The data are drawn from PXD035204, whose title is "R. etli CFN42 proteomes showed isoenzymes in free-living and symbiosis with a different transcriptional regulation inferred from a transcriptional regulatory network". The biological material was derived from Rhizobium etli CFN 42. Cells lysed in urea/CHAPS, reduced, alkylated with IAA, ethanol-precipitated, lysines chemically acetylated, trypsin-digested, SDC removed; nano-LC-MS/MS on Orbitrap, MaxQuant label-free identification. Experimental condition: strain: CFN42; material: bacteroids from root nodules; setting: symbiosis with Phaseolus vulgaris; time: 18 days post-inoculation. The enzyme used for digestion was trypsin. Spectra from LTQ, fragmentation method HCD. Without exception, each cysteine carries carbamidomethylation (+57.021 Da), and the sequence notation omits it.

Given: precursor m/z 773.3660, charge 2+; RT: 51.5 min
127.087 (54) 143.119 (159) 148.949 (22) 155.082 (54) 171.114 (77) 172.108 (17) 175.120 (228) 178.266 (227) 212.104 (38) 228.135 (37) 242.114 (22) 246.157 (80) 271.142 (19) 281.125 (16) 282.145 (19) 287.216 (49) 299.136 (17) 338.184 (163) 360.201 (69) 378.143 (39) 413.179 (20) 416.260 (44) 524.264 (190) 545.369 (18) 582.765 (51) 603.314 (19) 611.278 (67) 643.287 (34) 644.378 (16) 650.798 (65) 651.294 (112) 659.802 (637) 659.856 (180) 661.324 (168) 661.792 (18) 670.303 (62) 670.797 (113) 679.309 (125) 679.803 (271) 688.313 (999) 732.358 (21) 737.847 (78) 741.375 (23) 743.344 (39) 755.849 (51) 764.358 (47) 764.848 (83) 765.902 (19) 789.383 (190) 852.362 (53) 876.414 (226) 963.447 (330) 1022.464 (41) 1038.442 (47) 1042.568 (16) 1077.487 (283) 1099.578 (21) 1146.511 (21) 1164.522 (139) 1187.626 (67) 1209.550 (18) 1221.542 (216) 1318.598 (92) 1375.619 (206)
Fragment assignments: y1 (175.12), y2 (338.18), y3 (524.26), y4 (661.32), y5 (732.36), y6 (789.38), y7 (876.41), y8 (963.45), y9 (1077.49), y10 (1164.52), y10 2+ (582.77), y11 (1221.54), y11 2+ (611.28), y12 (1318.60), y12 2+ (659.80), y13 (1375.62), y13 2+ (688.31), y14 2+ (737.85), b2 (171.11), b3 (228.14), b12 (1022.46), y10-H2O (1146.51), y12-H2O 2+ (650.80), y12-NH3 2+ (651.29), y13-H2O 2+ (679.31), y13-NH3 2+ (679.80), a2 (143.12), precursor-H2O 2+ (764.36), precursor-NH3 2+ (764.85), GP-CO internal (127.09), GP internal (155.08), GPG internal (212.10), PGS internal (242.11), GPGS internal (299.14)
Peptide candidates:
1. AVGPGSNSSGAHWYR [0.99]
Chemical formula: C67H96N22O21
Error: +3.5 ppm
Explained intensity: 79%
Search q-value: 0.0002
From protein: histidine kinase (RHE_CH02326, Q2K7T0)
Protein positions: 166-180
Species: Rhizobium etli